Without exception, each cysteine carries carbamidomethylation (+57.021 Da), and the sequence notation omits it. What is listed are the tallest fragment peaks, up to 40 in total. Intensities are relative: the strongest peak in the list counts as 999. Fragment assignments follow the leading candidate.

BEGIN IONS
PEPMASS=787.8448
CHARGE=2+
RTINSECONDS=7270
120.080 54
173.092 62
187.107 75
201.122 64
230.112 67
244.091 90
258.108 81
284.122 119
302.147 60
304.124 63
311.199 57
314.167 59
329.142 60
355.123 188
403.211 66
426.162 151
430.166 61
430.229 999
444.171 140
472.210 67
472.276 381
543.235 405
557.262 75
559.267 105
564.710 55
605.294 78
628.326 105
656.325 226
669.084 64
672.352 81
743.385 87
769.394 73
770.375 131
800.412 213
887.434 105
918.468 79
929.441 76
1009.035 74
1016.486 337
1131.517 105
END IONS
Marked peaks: 472.28 = y4, 743.39 = y7, 800.41 = y8, 1016.49 = y10, 1131.52 = y11, 258.11 = b3, 444.17 = b5, 355.12 = b4-H2O, 426.16 = b5-H2O, 173.09 = a2, 230.11 = a3, 244.09 = internal-AGD, 329.14 = internal-GGVD
Candidates, best first:
1. EAGDADSEGGVDPEVK [90%]
Theoretical neutral mass: 1573.6744 Da
Share of listed intensity explained: 36%
Bonds covered: 6 of 15
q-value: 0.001
Measured neutral mass: 1573.675 Da
Residues whose order the peaks leave open: E1-G3, D4-A5, S7-E8, G10-D12, P13-K16

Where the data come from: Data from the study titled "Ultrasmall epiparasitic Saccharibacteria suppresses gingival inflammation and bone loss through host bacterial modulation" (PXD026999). Source organism: Schaalia odontolytica. Sample conditions: material: cell wall; medium: brain heart infusion (BHI) broth; time: 24 h growth; extract: mutanolysin-released cell wall proteins. Cleavage enzyme: trypsin. Measured on Orbitrap Fusion.